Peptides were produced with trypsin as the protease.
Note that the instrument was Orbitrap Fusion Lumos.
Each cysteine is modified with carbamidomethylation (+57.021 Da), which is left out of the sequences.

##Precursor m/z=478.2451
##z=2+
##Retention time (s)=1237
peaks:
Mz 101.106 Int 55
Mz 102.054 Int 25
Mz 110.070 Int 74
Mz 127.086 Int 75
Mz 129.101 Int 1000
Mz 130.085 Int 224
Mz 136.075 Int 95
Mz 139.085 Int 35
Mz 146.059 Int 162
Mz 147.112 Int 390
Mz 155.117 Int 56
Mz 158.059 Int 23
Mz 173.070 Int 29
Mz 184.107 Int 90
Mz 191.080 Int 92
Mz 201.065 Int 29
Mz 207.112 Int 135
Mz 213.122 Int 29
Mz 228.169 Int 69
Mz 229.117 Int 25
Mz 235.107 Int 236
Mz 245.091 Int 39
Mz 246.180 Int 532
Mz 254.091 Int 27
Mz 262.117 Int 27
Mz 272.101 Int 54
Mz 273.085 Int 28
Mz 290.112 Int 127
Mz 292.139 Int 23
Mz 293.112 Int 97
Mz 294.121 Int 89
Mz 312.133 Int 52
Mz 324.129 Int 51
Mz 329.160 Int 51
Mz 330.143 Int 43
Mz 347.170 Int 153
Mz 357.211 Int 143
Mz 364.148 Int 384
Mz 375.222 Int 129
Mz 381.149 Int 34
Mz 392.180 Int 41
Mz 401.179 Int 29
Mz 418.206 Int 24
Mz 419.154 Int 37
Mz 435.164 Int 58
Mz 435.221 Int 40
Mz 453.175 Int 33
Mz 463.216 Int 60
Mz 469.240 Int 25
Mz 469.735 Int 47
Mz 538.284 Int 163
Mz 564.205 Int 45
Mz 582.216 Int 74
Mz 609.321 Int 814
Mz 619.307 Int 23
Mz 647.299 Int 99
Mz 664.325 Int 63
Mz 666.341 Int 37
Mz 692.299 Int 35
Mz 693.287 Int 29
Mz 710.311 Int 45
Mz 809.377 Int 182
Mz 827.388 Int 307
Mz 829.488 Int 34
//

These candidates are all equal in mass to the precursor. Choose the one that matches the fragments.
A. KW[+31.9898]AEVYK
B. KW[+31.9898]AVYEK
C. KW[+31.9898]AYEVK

KW[+31.9898]AYEVK (C).

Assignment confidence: 90%
What each peak is: 147.112 = y(1), 246.180 = y(2), 375.222 = y(3), 538.284 = y(4), 609.321 = y(5), 827.388 = y(6), 347.170 = b(2), 418.206 = b(3), 710.311 = b(5), 809.377 = b(6), 129.101 = y(1)-H2O, 130.085 = y(1)-NH3, 228.169 = y(2)-H2O, 357.211 = y(3)-H2O, 329.160 = b(2)-H2O, 330.143 = b(2)-NH3, 401.179 = b(3)-NH3, 692.299 = b(5)-H2O, 693.287 = b(5)-NH3, 101.106 = a(1), 469.240 = precursor-H2O²⁺, 469.735 = precursor-NH3²⁺, 207.112 = int AY-CO, 229.117 = int EV, 235.107 = int AY, 262.117 = int W[+31.9898]A-CO, 290.112 = int W[+31.9898]A, 293.112 = int YE, 364.148 = int AYE, 392.180 = int YEV, 453.175 = int W[+31.9898]AY, 463.216 = int AYEV, 582.216 = int W[+31.9898]AYE, 102.054 = imm(E), 136.075 = imm(Y)